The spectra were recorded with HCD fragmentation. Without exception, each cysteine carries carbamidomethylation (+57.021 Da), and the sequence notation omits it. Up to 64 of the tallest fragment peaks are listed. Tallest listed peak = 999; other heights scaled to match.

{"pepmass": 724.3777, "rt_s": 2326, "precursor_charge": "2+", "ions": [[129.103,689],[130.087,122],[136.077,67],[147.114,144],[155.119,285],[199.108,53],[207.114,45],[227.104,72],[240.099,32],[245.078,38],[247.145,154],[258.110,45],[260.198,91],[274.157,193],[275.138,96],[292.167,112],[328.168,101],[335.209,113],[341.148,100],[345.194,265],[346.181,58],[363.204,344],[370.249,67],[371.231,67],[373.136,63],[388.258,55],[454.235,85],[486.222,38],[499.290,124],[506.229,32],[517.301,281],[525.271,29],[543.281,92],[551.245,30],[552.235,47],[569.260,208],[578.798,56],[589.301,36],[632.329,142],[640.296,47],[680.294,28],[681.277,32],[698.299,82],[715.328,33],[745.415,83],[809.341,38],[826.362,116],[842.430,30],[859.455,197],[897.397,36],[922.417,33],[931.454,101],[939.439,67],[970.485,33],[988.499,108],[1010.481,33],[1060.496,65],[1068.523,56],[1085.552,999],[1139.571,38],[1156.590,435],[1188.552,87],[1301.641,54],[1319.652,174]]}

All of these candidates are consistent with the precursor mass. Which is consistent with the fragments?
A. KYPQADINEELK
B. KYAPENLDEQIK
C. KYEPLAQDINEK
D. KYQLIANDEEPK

Selected: B, KYAPENLDEQIK. b and y ions matched to peaks: 10 for A, 20 for B, 6 for C and 6 for D.

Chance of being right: 99%
Fragment matches:
  1085.552 y9
  129.103 y1-H2O
  1156.590 y10
  363.204 b3
  517.301 y4
  345.194 b3-H2O
  569.260 int(PENLD)
  859.455 y7
  274.157 b2-H2O
  1319.652 y11
  147.114 y1
  632.329 y5
  499.290 y4-H2O
  130.087 y1-NH3
  335.209 a3
  292.167 b2
  988.499 y8
  931.454 b8
  341.148 int(PEN)
  275.138 b2-NH3
  543.281 y9^2
  260.198 y2
  1188.552 b10
  454.235 int(PENL)
  745.415 y6
  698.299 int(PENLDE)
  227.104 int(PE)
  136.077 imm. Y
  371.231 y3-NH3
  370.249 y3-H2O
  1060.496 b9
  373.136 int(DEQ)
  346.181 b3-NH3
  578.798 y10^2
  1068.523 y9-NH3
  388.258 y3
  1301.641 b11
  199.108 int(PE-CO)
  258.110 int(EQ)
  486.222 int(LDEQ)
  1139.571 y10-NH3
  245.078 int(DE)
  589.301 b5
  970.485 y8-H2O
  240.099 int(EQ-H2O)
  842.430 y7-NH3